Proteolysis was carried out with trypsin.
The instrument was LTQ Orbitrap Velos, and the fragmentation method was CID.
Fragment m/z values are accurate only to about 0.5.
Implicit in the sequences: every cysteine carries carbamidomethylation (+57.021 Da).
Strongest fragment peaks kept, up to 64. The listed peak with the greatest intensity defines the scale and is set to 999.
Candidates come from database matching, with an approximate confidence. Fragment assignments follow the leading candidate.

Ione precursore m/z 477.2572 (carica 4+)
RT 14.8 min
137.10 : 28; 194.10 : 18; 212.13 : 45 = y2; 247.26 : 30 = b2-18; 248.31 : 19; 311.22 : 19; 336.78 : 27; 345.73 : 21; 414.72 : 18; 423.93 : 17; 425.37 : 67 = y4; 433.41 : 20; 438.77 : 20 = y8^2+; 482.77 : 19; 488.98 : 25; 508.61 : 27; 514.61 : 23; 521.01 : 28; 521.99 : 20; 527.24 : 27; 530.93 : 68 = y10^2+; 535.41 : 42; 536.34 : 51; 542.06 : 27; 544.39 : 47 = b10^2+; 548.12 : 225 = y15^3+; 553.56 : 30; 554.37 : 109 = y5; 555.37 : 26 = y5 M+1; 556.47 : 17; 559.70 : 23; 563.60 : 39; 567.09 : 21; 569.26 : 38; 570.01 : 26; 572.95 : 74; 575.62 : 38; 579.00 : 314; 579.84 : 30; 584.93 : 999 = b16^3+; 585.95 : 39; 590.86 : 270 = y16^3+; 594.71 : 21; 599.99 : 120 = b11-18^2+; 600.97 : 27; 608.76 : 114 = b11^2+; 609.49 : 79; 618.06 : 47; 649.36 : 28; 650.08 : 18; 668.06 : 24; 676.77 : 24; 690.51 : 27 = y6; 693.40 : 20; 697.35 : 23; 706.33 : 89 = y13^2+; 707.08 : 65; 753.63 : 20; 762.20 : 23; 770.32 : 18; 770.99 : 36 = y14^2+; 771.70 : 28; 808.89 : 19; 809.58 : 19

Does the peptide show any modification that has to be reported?
Yes, the peptide carries a heavy SILAC label on K1, a heavy SILAC label on R7, a heavy SILAC label on K12 and a heavy SILAC label on K17.

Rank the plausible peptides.
K[Label:13C(6)15N(2)]QTENAR[Label:13C(6)15N(4)]PSGEK[Label:13C(6)15N(2)]ENVGK[Label:13C(6)15N(2)] (99%)